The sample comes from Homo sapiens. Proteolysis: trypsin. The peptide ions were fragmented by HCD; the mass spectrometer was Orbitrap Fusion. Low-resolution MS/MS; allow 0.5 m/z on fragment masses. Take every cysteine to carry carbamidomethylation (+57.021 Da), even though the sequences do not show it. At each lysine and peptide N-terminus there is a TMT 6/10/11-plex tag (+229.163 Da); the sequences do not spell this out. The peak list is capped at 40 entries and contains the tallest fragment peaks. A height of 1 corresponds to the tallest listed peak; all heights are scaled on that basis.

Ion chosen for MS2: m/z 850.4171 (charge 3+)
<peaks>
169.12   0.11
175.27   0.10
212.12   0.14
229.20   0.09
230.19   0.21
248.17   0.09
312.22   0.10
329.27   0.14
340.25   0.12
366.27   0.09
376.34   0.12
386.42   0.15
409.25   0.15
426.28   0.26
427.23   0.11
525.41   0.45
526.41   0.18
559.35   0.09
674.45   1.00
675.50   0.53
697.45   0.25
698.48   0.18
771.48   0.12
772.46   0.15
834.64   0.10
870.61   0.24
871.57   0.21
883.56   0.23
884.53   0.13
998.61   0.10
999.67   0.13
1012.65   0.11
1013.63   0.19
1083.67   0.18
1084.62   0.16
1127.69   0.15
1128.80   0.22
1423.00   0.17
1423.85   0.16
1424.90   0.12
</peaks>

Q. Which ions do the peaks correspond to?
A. 175.27 (y1) | 329.27 (y3) | 426.28 (y4) | 525.41 (y5) | 697.45 (y7) | 883.56 (y9) | 1012.65 (y10) | 1083.67 (y11) | 559.35 (b3) | 674.45 (b4) | 771.48 (b5) | 386.42 (b5^2) | 870.61 (b6) | 998.61 (b7) | 1127.69 (b8) | 312.22 (y3-NH3) | 409.25 (y4-NH3) | 526.41 (y5+i) | 675.50 (b4+i) | 884.53 (y9+i) | 1084.62 (y11+i)

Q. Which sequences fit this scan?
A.
1. ESLDPVQEPGGQAEADGDVPGPR | 0.99

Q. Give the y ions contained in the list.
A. y1, y3, y4, y5, y7, y9, y10 and y11.

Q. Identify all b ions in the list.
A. b3, b4, b5, b6, b7 and b8.

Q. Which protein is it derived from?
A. Cell growth regulator with EF hand domain protein 1 (CGREF1, Q99674), residues 200 to 222.

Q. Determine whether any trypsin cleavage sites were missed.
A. The peptide contains none.